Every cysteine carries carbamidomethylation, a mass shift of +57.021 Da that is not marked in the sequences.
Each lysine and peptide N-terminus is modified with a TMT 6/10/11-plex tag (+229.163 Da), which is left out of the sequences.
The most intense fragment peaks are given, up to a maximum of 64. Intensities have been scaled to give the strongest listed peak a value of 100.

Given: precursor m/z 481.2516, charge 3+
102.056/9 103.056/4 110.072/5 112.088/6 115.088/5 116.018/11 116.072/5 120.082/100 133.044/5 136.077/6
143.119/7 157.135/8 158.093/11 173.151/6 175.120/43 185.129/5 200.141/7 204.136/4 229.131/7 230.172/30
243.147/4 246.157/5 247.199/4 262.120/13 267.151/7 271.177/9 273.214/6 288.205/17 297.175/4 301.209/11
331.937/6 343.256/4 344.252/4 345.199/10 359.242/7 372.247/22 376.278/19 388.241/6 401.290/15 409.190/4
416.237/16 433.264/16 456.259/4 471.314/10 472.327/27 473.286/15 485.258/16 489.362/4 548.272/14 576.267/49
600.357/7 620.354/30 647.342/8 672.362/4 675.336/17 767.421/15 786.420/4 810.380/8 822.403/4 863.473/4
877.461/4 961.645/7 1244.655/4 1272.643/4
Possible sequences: {"DACVFFNIAR": 0.99}
PTMs: only the fixed ones; Chemical formula: C62[13C]4H101N16[15N]O17S; Calculated monoisotopic mass: 1440.7387 Da; Explained intensity: 57%; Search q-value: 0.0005; Protein's organism: Cupriavidus necator; Measured neutral mass: 1440.733 Da; Order taken from the database: none
Identified fragments: immonium R-NH3 at 112.088 | immonium F at 120.082 | immonium C(cam) at 133.044 | int IA-CO at 157.135 | y1-NH3 at 158.093 | y1 at 175.120 | int IA at 185.129 | y2-NH3 at 229.131 | intact tag at 230.172 | y2 at 246.157 | int FN at 262.120 | b1 at 345.199 | y3 at 359.242 | a2 at 388.241 | int FFN at 409.190 | b2 at 416.237 | y4-NH3 at 456.259 | y4 at 473.286 | a3 at 548.272 | b3 at 576.267 | y5 at 620.354 | a4 at 647.342 | b4 at 675.336 | y6 at 767.421 | b5 at 822.403

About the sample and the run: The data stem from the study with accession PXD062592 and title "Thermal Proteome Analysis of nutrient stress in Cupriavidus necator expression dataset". Sample species: Cupriavidus necator H16. Conditions of this sample: strain: H16; material: cells. Digested with trypsin. Tandem mass spectra were obtained on Q Exactive. Note that fragments of known charge are reported as if singly charged.